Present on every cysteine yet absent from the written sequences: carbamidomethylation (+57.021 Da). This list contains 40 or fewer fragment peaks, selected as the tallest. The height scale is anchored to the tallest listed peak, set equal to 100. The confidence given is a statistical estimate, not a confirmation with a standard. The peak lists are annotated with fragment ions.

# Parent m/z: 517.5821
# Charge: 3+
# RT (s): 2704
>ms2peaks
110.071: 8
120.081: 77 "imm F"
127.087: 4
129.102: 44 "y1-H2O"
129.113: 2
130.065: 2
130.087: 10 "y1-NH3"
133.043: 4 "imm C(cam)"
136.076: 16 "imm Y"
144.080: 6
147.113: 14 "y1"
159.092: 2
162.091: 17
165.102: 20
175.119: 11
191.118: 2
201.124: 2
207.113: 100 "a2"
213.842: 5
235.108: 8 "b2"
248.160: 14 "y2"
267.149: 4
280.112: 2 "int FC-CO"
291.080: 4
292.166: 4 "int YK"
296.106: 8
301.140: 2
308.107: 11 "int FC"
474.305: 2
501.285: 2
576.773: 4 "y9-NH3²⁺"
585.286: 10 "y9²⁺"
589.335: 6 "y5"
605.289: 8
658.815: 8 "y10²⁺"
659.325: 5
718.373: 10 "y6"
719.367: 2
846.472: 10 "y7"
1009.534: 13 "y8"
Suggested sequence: SFFCYKENNLTK (99%)
Calculated mass: 1549.7235 Da
Precursor mass error: +0.6 ppm
Bond coverage: 8 of 11
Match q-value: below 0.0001
Protein: HSac2 domain-containing protein (DPMN_128953, A0A9D4H3U8)
Precursor neutral mass: 1549.724 Da

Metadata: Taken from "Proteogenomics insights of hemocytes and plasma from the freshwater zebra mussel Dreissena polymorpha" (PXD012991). Sample organism: Dreissena polymorpha. Peptides were generated by digestion with trypsin. The mass spectrometer was Q Exactive.